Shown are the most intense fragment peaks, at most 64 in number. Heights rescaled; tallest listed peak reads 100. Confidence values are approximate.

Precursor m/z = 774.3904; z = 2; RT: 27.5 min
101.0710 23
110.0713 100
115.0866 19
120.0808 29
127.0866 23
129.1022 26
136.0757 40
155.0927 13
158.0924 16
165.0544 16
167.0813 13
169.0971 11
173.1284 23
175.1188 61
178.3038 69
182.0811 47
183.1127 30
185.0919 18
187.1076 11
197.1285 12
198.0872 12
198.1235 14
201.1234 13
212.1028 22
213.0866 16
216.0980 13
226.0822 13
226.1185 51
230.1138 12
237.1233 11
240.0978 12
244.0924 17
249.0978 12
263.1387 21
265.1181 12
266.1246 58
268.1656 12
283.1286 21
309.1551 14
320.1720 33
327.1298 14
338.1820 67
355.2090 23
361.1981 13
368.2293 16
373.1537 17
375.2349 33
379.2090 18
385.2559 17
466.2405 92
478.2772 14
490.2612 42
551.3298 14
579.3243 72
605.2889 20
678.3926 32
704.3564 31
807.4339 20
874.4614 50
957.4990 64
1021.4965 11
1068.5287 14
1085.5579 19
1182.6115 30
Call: VTTPQM[+15.9949]VAVDDVTR (almost certain)
Formula: C64H110N18O24S
Precursor mass error: +0.1 ppm
Matched intensity: 27%
Bonds covered: 8 of 13
Taxon: Scylla paramamosain
Specificity: one end was not made by the enzyme
Residues the ladder does not order: V1-T2, T3-Q5, V7-A8, V12-T13
Ions assigned: y9-CH4SO 957.4990, y1 175.1188, y8 874.4614, y4 490.2612, y3 375.2349, y6 704.3564, b2-H2O 183.1127, y11-CH4SO 1182.6115, a2 173.1284, imm. Q 101.0710, y5 605.2889, y10-CH4SO 1085.5579, y1-NH3 158.0924, b2 201.1234, y9 1021.4965

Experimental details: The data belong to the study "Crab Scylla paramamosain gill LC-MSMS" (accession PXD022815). The origin of the sample is Scylla paramamosain. Proteolysis was carried out with trypsin. MS/MS on Orbitrap Fusion Lumos, fragmentation by HCD.